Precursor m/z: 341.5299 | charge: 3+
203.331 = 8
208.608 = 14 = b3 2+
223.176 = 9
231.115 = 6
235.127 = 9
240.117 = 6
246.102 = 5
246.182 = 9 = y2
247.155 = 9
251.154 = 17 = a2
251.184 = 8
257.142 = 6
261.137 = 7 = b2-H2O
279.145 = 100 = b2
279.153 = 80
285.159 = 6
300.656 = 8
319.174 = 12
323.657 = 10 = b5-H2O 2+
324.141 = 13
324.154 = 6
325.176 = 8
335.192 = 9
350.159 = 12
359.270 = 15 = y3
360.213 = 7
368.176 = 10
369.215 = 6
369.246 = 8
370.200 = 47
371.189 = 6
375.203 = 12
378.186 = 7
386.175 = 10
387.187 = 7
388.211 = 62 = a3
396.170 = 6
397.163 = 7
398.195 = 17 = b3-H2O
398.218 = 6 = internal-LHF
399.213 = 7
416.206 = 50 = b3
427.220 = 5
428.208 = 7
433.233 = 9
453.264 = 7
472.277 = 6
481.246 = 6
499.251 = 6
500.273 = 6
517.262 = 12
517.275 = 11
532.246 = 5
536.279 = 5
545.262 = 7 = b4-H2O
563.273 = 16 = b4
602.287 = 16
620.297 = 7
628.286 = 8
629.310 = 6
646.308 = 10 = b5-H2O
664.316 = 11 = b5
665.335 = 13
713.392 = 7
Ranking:
1) [+27.9949]-HLHFTLVK	0.75
Neutral mass: 1021.568 Da

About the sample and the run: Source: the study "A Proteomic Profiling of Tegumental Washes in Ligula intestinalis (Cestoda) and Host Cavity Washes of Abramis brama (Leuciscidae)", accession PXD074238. The study characterises the host–parasite interface between Ligula intestinalis plerocercoids and their fish host, the common bream. Proteomes of tegumental washes from the parasite surface and of body cavity washes from infected and uninfected bream were compared, with each sample run in duplicate. Digestion was done with trypsin. Instrument used: timsTOF Pro.